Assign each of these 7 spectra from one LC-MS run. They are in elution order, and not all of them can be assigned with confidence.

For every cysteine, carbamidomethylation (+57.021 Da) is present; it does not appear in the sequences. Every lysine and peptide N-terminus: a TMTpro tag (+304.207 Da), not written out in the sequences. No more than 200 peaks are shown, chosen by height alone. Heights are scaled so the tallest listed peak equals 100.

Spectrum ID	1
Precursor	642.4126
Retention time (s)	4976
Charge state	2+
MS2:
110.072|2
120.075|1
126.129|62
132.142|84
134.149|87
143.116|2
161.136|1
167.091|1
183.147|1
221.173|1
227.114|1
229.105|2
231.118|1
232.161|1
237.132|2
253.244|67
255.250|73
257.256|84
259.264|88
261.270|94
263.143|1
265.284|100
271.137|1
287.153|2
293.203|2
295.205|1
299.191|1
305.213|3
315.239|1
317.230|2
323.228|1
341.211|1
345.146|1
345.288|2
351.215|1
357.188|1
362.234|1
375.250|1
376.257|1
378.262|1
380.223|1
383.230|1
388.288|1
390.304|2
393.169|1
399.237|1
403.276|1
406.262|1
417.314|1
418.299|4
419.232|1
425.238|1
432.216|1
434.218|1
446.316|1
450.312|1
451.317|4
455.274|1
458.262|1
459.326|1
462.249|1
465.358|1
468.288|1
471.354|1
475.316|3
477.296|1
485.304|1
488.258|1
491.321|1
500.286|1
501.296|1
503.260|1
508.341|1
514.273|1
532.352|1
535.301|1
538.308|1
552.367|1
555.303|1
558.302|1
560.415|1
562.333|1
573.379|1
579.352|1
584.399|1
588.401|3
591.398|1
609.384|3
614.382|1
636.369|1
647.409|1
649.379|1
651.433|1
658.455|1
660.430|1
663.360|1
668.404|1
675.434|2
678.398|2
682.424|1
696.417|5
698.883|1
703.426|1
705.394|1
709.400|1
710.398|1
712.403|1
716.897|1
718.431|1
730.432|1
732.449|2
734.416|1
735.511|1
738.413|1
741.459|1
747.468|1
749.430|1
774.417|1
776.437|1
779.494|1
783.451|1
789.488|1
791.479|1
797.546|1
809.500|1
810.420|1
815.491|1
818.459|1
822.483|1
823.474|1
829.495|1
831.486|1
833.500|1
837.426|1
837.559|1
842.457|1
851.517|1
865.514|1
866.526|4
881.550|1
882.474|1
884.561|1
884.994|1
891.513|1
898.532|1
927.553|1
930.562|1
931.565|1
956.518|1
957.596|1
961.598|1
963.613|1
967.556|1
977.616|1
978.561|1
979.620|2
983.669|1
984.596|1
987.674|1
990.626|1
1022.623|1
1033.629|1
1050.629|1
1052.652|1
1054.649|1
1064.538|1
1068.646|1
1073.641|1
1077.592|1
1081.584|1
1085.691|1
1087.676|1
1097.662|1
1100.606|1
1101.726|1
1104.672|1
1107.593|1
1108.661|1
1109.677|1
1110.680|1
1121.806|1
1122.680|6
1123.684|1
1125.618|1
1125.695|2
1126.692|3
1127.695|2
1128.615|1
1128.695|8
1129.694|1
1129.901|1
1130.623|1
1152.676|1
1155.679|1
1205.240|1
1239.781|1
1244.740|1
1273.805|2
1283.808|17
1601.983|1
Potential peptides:
1. LGLSGTK	90%
Calculated mass: 1282.8106 Da
Measured neutral mass: 1282.811 Da
Ion assignments: 126.13 = tag reporter, 132.14 = tag reporter, 134.15 = tag reporter, 305.21 = whole tag, 390.30 = a1, 418.30 = b1, 451.32 = y1, 475.32 = b2, 552.37 = y2, 560.42 = a3, 588.40 = b3, 609.38 = y3, 675.43 = b4, 678.40 = y4-18, 696.42 = y4, 732.45 = b5, 791.48 = y5-18, 809.50 = y5, 815.49 = b6-18, 833.50 = b6, 866.53 = y6, 1283.81 = prec

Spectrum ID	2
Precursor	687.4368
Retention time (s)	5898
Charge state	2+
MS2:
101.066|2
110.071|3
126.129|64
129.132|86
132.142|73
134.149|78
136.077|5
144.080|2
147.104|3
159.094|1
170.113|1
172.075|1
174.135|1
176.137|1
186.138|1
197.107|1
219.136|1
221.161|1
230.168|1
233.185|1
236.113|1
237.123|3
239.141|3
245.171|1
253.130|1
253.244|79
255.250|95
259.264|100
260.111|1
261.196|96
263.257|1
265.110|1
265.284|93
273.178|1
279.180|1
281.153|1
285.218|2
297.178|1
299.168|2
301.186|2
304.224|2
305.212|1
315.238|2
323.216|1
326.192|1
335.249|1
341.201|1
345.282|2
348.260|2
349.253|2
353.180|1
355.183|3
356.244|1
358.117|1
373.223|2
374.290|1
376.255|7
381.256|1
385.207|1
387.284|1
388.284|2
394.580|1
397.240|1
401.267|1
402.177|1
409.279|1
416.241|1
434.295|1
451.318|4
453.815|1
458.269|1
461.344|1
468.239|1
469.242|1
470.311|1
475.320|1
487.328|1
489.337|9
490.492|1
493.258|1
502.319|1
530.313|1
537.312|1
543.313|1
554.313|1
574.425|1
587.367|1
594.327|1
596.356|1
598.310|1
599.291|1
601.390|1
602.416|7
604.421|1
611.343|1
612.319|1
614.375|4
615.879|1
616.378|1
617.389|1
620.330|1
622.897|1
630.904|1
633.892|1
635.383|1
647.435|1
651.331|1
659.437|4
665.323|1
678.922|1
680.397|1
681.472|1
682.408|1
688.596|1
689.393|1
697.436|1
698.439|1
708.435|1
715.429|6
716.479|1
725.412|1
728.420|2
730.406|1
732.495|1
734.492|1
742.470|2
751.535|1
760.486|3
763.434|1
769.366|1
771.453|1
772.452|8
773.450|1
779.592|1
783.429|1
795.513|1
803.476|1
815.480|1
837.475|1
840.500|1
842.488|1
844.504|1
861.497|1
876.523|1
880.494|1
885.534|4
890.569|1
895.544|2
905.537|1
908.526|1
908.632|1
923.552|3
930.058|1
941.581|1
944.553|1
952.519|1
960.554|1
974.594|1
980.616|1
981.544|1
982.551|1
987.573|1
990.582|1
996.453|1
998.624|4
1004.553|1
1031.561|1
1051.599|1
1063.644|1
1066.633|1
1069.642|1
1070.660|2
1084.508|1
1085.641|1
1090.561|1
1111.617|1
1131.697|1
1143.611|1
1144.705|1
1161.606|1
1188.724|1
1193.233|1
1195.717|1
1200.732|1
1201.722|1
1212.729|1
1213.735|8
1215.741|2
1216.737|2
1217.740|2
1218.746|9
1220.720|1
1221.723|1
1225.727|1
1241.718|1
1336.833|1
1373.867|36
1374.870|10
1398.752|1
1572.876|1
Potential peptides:
1. ALLGTYK	90%
Calculated mass: 1372.8575 Da
Taxon: Cricetulus griseus
Measured neutral mass: 1372.859 Da
Ion assignments: 126.13 = tag reporter, 129.13 = tag reporter, 132.14 = tag reporter, 134.15 = tag reporter, 136.08 = imm. Y, 305.21 = whole tag, 348.26 = a1, 376.26 = b1, 434.30 = y1-17, 451.32 = y1, 461.34 = a2, 489.34 = b2, 574.43 = a3, 602.42 = b3, 614.38 = y2, 659.44 = b4, 678.92 = prec-17^2+, 715.43 = y3, 732.50 = a5, 742.47 = b5-18, 760.49 = b5, 772.45 = y4, 773.45 = y4 isotope, 885.53 = y5, 905.54 = b6-18, 923.55 = b6, 980.62 = y6-18, 998.62 = y6, 1373.87 = prec, 1374.87 = prec isotope

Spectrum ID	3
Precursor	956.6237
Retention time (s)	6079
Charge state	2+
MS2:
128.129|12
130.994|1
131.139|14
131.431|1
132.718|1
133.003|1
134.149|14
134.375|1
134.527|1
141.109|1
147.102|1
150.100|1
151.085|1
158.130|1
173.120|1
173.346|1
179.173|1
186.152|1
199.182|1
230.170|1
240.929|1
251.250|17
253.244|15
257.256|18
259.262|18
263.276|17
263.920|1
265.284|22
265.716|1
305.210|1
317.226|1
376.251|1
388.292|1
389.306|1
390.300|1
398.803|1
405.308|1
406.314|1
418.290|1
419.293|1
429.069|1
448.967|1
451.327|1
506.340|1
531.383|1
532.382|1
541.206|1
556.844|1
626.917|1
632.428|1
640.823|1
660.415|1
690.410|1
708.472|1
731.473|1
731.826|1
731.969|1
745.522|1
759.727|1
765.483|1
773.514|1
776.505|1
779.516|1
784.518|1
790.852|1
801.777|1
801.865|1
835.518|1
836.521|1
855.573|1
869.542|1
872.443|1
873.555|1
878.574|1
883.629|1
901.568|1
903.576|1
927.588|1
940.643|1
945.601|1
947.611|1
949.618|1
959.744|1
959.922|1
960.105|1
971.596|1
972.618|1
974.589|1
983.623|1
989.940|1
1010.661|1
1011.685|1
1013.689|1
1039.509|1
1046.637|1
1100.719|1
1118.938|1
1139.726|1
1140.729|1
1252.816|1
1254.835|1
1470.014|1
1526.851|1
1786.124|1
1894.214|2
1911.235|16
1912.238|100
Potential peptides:
1. LLELQAGKK	60%
Measured neutral mass: 1911.233 Da
Ion assignments: 128.13 = tag reporter, 131.14 = tag reporter, 134.15 = tag reporter, 390.30 = a1, 451.33 = y1, 506.34 = y4^2+, 531.38 = b2, 626.92 = y6^2+, 632.43 = a3, 660.42 = b3, 731.47 = b8^2+, 731.97 = b8^2+ isotope, 773.51 = b4, 883.63 = y2, 901.57 = b5, 940.64 = y3, 947.61 = prec-18^2+, 972.62 = b6, 1011.69 = y4, 1139.73 = y5, 1140.73 = y5 isotope, 1252.82 = y6, 1912.24 = prec

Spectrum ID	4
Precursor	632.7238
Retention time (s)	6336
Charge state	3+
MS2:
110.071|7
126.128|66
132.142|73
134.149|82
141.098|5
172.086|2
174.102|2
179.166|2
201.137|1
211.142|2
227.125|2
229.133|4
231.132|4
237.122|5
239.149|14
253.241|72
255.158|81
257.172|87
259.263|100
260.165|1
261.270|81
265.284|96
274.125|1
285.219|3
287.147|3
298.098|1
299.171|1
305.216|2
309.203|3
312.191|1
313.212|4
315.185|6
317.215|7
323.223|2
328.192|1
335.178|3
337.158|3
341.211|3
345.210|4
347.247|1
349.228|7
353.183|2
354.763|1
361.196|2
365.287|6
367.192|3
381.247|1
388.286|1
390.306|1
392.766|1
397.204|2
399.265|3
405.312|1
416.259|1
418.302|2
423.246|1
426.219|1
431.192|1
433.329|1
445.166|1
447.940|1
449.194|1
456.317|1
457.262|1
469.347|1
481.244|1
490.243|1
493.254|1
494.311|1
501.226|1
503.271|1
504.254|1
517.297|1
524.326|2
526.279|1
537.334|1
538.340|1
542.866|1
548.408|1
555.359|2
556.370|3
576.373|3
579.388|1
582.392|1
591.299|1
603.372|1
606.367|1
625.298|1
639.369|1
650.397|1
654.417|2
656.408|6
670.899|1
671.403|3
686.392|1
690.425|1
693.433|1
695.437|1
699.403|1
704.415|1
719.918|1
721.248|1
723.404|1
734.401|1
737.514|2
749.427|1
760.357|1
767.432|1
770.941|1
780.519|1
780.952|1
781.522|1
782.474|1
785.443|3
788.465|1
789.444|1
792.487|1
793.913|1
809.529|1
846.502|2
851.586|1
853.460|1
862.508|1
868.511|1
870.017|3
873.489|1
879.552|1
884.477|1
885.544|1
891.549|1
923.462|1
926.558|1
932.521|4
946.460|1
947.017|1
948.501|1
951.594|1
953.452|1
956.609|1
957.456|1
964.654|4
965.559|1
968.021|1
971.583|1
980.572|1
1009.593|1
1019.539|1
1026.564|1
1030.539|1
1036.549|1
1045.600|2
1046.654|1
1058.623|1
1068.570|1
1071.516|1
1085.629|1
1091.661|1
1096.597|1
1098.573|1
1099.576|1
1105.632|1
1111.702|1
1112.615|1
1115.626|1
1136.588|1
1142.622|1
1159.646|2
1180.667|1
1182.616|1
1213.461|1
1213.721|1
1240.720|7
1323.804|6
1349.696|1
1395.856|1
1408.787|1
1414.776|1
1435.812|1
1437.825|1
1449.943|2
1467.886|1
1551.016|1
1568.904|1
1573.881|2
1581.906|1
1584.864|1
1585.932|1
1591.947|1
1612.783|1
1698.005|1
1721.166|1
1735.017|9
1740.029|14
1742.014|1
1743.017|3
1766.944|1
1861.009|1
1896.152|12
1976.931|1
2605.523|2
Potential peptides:
1. KNIFETPIVAR	90%
Calculated mass: 1895.1490 Da
Measured neutral mass: 1895.150 Da
Ion assignments: 126.13 = tag reporter, 132.14 = tag reporter, 134.15 = tag reporter, 229.13 = y2-17, 305.22 = whole tag, 328.19 = y3-17, 538.34 = y5-17, 555.36 = y5, 656.41 = y6, 671.40 = b6^2+, 737.51 = b1, 767.43 = y7-18, 785.44 = y7, 932.52 = y8, 964.65 = b3, 1045.60 = y9, 1111.70 = b4, 1142.62 = y10-17, 1159.65 = y10, 1323.80 = b6-18, 1896.15 = prec

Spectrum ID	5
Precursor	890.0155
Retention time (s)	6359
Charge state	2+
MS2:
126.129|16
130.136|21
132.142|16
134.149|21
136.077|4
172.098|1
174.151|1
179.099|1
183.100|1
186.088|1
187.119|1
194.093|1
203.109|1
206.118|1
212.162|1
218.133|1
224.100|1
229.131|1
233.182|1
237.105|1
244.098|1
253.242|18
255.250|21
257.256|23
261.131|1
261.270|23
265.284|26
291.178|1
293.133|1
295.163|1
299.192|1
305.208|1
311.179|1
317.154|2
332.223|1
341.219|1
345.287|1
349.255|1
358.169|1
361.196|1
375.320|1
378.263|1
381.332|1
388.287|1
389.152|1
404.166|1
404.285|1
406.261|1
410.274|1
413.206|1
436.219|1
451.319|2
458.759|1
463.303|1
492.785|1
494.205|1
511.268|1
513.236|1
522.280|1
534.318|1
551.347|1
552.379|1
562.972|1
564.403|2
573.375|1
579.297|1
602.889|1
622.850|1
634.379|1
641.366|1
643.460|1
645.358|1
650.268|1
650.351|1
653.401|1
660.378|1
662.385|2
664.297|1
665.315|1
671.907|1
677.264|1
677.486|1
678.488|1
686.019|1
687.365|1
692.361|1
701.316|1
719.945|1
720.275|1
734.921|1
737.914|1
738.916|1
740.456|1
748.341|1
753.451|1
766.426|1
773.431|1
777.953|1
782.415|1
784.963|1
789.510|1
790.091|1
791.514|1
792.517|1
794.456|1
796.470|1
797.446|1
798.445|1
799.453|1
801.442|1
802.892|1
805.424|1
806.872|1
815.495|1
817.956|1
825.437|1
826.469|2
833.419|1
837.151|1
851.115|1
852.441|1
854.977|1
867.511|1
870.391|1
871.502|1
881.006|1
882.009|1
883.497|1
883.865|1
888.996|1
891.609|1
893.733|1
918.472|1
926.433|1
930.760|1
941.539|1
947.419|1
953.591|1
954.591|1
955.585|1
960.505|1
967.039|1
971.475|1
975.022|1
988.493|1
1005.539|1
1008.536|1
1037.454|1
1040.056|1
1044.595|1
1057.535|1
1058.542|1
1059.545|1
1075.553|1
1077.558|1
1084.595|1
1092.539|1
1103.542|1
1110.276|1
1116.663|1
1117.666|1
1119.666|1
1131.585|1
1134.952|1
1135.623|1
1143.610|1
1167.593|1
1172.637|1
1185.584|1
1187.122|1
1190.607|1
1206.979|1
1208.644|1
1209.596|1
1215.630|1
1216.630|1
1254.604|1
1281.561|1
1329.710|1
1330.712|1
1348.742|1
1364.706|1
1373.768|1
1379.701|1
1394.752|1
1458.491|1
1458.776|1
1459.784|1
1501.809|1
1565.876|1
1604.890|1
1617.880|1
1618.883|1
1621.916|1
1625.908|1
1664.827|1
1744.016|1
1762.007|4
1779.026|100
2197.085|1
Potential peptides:
1. TQQYYNILK	90%
Calculated mass: 1778.0224 Da
Taxon: Cricetulus griseus
Measured neutral mass: 1778.016 Da
Ion assignments: 126.13 = tag reporter, 130.14 = tag reporter, 132.14 = tag reporter, 134.15 = tag reporter, 136.08 = imm. Y, 378.26 = a1, 406.26 = b1, 451.32 = y1, 534.32 = b2, 564.40 = y2, 634.38 = a3, 645.36 = b3-17, 662.39 = b3, 677.49 = y3, 678.49 = y3 isotope, 797.45 = a4, 798.45 = a4 isotope, 825.44 = b4, 881.01 = prec-18^2+, 954.59 = y5, 960.51 = a5, 971.48 = b5-17, 988.49 = b5, 1215.63 = b7, 1216.63 = b7 isotope, 1373.77 = y8, 1779.03 = prec

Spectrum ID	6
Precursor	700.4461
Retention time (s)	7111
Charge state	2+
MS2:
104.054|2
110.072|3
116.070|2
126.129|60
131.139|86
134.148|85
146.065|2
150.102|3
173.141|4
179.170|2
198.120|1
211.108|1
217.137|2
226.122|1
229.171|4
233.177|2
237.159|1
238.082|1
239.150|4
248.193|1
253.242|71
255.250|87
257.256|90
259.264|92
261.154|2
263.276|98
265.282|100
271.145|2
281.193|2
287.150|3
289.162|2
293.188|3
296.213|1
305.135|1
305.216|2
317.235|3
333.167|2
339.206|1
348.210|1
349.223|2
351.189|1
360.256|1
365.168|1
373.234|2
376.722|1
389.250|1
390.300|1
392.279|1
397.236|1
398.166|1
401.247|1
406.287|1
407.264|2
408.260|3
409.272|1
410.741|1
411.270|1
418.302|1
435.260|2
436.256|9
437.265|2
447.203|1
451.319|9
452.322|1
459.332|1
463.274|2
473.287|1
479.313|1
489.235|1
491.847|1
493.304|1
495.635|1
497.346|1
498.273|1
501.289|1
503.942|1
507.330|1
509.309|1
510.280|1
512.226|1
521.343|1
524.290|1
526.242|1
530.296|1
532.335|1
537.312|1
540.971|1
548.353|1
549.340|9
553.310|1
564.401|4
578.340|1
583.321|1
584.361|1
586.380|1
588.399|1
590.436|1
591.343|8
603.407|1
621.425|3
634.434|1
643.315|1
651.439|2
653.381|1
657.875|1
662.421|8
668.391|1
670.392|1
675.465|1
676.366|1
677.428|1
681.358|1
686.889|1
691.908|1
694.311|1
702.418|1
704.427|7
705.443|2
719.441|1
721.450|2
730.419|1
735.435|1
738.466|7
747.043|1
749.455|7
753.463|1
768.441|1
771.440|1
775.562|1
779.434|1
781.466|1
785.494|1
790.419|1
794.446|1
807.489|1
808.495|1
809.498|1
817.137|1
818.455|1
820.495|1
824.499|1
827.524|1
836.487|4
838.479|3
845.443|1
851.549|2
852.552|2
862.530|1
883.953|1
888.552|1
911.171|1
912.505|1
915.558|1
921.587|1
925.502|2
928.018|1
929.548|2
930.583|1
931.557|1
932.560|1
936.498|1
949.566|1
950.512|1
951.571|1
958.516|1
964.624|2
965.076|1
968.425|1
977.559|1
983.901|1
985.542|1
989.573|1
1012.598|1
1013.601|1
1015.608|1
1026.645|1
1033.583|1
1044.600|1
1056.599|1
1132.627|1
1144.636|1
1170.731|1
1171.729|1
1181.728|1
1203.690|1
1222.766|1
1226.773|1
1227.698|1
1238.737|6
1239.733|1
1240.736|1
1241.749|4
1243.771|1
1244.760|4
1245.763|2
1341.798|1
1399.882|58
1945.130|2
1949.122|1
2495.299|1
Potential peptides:
1. MLLSSIK	90%
Calculated mass: 1398.8766 Da
Measured neutral mass: 1398.878 Da
Ion assignments: 104.05 = imm. M, 126.13 = tag reporter, 131.14 = tag reporter, 134.15 = tag reporter, 305.22 = whole tag, 408.26 = a1, 436.26 = b1, 451.32 = y1, 452.32 = y1 isotope, 521.34 = a2, 549.34 = b2, 564.40 = y2, 634.43 = a3, 651.44 = y3, 662.42 = b3, 721.45 = y4-17, 738.47 = y4, 749.46 = b4, 808.50 = a5, 809.50 = a5 isotope, 836.49 = b5, 851.55 = y5, 852.55 = y5 isotope, 931.56 = b6-18, 932.56 = b6-18 isotope, 949.57 = b6, 964.62 = y6, 1399.88 = prec

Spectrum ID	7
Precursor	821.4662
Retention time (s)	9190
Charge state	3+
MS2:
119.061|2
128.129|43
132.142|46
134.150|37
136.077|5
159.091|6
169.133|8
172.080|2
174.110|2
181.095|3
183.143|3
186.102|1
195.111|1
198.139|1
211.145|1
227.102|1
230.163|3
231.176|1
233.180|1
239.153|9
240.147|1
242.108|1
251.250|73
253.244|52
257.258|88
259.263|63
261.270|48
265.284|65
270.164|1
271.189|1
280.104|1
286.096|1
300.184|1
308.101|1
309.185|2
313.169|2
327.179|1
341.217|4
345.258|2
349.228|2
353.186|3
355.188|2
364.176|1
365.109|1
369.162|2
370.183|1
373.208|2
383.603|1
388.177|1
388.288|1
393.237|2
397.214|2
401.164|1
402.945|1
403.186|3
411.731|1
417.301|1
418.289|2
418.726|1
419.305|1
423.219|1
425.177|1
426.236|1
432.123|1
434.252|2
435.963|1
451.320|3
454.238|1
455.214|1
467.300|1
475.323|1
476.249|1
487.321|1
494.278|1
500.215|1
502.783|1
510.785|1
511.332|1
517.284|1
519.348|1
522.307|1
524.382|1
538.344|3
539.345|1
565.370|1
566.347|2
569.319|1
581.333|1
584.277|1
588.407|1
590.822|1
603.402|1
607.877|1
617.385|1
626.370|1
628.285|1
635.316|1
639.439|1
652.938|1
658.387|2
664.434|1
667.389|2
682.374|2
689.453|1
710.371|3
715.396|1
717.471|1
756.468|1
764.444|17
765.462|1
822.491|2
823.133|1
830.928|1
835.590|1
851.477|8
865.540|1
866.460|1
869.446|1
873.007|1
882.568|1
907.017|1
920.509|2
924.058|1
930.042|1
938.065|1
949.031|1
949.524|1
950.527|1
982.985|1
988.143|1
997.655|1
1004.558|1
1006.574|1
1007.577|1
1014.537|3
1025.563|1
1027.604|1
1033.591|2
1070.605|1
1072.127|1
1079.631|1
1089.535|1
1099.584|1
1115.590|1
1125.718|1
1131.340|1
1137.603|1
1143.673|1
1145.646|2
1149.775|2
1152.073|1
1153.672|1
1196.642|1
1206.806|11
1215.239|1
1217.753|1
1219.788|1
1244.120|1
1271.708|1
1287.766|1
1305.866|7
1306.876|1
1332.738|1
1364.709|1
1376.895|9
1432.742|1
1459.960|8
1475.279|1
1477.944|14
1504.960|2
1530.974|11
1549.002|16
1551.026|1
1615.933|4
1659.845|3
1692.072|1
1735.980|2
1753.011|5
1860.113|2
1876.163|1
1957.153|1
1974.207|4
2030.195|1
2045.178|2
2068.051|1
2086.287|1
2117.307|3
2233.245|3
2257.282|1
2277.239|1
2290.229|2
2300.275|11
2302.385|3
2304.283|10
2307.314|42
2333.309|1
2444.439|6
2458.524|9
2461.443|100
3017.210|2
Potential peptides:
1. EFEPLLNWMKDK	90%
Calculated mass: 2461.3861 Da
Taxon: Cricetulus griseus
Measured neutral mass: 2461.377 Da
Ion assignments: 128.13 = tag reporter, 132.14 = tag reporter, 134.15 = tag reporter, 159.09 = imm. W, 434.25 = b1, 451.32 = y1, 566.35 = y2, 581.33 = b2, 658.39 = y5^2+, 682.37 = a3, 710.37 = b3, 715.40 = y6^2+, 920.51 = b5, 949.03 = b10^2+, 1006.57 = y11-17^2+, 1033.59 = b6, 1735.98 = y9-17, 1753.01 = y9
Another precursor seems to contribute: KVTVLGVATAPTQVLSNGVPVSNFTYSPESK, 5+, precursor 821.47. Ions: 764.44 = y4, 851.48 = y5, 1014.54 = y6, 1115.59 = y7, 1206.81 = b6, 1549.00 = b10, 1659.85 = y12

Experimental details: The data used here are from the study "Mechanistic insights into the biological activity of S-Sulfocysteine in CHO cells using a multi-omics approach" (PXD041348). Source species: Cricetulus griseus. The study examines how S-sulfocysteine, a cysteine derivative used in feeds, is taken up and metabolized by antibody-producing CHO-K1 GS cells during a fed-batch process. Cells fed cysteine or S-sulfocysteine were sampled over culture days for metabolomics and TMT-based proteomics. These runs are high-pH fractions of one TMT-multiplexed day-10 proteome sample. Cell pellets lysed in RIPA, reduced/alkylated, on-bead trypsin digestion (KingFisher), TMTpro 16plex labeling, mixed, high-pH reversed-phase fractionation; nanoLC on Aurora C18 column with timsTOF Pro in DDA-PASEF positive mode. Sample details: run type: fraction series; strain: CHO-K1 GS; material: cells; extract: tryptic peptides, high pH reversed-phase fraction; fraction: fraction 4. The protease here was trypsin. MS/MS acquired on timsTOF Pro.